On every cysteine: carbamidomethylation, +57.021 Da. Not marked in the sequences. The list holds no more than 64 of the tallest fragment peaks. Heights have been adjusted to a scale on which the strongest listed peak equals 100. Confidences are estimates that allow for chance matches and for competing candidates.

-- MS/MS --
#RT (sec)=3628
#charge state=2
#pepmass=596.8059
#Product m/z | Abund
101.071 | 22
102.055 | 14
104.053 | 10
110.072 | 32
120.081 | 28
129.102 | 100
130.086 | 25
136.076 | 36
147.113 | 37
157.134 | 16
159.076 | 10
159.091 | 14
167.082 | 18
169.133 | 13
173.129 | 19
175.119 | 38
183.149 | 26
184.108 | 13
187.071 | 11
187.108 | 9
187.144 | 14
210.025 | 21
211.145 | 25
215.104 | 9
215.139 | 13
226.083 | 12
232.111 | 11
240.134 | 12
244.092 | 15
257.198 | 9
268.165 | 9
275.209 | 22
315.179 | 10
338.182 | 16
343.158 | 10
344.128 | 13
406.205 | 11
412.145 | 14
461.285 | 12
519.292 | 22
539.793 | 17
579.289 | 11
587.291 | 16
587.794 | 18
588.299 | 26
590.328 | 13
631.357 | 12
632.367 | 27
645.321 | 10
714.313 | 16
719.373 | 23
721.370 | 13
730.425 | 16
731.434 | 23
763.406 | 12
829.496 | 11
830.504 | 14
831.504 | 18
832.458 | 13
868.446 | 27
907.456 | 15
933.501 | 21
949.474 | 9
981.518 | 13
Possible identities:
1. QMTLEEWKK (99%)
Modifications: none | Theoretical neutral mass: 1191.5958 Da | Intensity explained: 36% | From protein: Hyaluronan/mRNA-binding protein domain-containing protein (DPMN_092745, A0A9D4R0C1) | Residues: 256-264 | Observed mass: 1191.597 Da | Order not shown by the fragments: Q1-M2
Assigned peaks: 101.07 a1 | 102.06 imm E | 104.05 imm M | 129.10 y1-H2O | 130.09 y1-NH3 | 147.11 y1 | 159.09 imm W | 232.11 a2 | 257.20 y2-H2O | 275.21 y2 | 344.13 b3-NH3 | 461.29 y3 | 587.79 p-H2O^2 | 588.30 p-NH3^2 | 590.33 y4 | 714.31 b6-H2O | 719.37 y5 | 832.46 y6 | 933.50 y7

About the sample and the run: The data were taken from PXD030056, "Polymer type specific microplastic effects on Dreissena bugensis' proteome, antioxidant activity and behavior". Source organism: Dreissena rostriformis bugensis. Experimental condition: material: digestive gland. For digestion, trypsin was used. Data acquired on Q Exactive HF-X.